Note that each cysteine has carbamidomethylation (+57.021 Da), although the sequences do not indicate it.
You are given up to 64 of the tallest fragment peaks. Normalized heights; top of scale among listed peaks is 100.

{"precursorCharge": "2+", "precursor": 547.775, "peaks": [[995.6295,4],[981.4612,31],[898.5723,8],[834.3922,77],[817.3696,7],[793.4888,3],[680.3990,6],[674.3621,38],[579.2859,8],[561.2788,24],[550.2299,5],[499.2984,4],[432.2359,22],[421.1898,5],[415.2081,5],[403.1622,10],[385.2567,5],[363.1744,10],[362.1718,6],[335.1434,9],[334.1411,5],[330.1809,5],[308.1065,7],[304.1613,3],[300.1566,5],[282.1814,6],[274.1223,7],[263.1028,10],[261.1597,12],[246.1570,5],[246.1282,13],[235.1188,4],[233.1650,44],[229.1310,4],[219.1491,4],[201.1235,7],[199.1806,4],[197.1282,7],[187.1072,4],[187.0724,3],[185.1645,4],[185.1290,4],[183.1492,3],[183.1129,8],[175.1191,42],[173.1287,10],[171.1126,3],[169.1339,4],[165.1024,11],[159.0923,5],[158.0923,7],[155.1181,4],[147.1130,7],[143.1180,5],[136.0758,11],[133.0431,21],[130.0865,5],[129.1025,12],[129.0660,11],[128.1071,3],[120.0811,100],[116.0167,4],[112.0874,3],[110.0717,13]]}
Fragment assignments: 120.0811 Imm-F, 834.3922 y6+, 233.1650 a2+, 175.1191 y1+, 674.3621 y5+, 981.4612 y7+, 561.2788 y4+, 432.2359 y3+, 133.0431 Imm-C(cam), 246.1282 int. CL-CO, 261.1597 b2+, 403.1622 int. CLE, 308.1065 int. FC, 158.0923 y1-NH3+, 274.1223 int. CL, 817.3696 y6-NH3+, 415.2081 y3-NH3+, 550.2299 int. FCLE, 421.1898 b3+, 159.0923 Imm-W, 246.1570 y2+, 229.1310 y2-NH3+, 112.0874 Imm-R-NH3
Possible sequences:
* IFCLEWAR (near certain)
PTMs: only the fixed ones; Calculated monoisotopic mass: 1093.5379 Da; Precursor neutral mass: 1093.535 Da; Residues the ladder does not order: none

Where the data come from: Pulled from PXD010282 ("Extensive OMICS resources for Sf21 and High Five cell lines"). The study covers Spodoptera frugiperda and Trichoplusia ni. enzyme=trypsin. These are deconvoluted peaks, so an ion of higher charge, the precursor included, can appear at its 1+ m/z.